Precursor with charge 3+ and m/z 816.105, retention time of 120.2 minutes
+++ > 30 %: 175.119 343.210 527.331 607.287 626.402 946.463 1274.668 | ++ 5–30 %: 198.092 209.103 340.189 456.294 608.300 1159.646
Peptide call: AHPSDVPLELIDGFDTLVALPAR - 90%
Mods: none | Chemical formula: C111H176N28O34 | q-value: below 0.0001 | Neutral mass: 2445.293 Da | Order not shown by the fragments: A1-H2, P3-V6, P7-E9, G13-L17, P21-A22
Annotated peaks: y1+ at 175.12 | b2+ at 209.10 | PLE internal at 340.19 | y3+ at 343.21 | y4+ at 456.29 | y5+ at 527.33 | b6+ at 607.29 | y6+ at 626.40 | b9+ at 946.46 | y11+ at 1159.65 | y12+ at 1274.67

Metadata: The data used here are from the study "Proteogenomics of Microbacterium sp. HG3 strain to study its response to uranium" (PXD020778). Species sampled: Microbacterium sp. Experimental condition: strain: HG3. The protease used was trypsin. The measurements were made on Q Exactive HF.